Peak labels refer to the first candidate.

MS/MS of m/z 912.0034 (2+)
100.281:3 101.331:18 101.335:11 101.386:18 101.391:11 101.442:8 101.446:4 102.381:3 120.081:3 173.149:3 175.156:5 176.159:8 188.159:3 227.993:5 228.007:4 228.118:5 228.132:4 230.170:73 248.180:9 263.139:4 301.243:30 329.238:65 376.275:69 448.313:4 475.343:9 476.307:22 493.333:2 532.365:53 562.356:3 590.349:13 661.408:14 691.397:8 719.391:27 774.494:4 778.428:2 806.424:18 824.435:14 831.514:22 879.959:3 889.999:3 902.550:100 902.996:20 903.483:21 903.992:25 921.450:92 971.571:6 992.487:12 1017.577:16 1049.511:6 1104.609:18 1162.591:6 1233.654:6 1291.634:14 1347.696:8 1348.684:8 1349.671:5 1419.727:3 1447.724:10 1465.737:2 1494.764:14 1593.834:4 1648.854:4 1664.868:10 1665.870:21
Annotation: 902.550 -> y7 | 921.450 -> b6 | 230.170 -> cleaved tag | 376.275 -> y1 | 329.238 -> b1 | 532.365 -> y3 | 301.243 -> a1 | 719.391 -> b4 | 903.992 -> prec-NH3^2 isotope | 476.307 -> b2 | 831.514 -> y6 | 903.483 -> prec-NH3^2 | 902.996 -> prec-H2O^2 | 1104.609 -> y9 | 806.424 -> b5 | 1017.577 -> y8 | 1494.764 -> y12 | 1291.634 -> b10 | 661.408 -> y4 | 590.349 -> b3 | 992.487 -> b7 | 1447.724 -> b12 | 475.343 -> y2 | 1347.696 -> y11 | 691.397 -> a4 | 1162.591 -> b9 | 1233.654 -> y10 | 1049.511 -> b8 | 774.494 -> y5 | 448.313 -> a2 | 120.081 -> imm F | 562.356 -> a3 | 1419.727 -> a12 | 778.428 -> a5
Assignment: [TMT6plex]-VFNESN[Deamidated]AGLEGVK[TMT6plex] [very strong, 99%]
Chemical formula: C75[13C]8H133N17[15N]2O26 | Calculated monoisotopic mass: 1821.9878 Da | Measured neutral mass: 1821.992 Da | Order not shown by the fragments: none

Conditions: Species of origin: Oceanidesulfovibrio marinus. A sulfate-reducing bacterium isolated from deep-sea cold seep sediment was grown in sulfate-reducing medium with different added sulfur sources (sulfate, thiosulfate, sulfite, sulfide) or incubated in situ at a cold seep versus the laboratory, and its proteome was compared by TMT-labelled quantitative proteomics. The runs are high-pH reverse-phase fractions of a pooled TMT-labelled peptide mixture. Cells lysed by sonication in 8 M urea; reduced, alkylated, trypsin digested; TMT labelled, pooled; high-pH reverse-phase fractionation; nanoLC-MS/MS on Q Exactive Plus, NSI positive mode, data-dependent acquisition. Experimental condition: run type: fraction series; strain: CS1; material: cells. Cleaved with trypsin. Spectra were recorded on Q Exactive Plus using HCD fragmentation.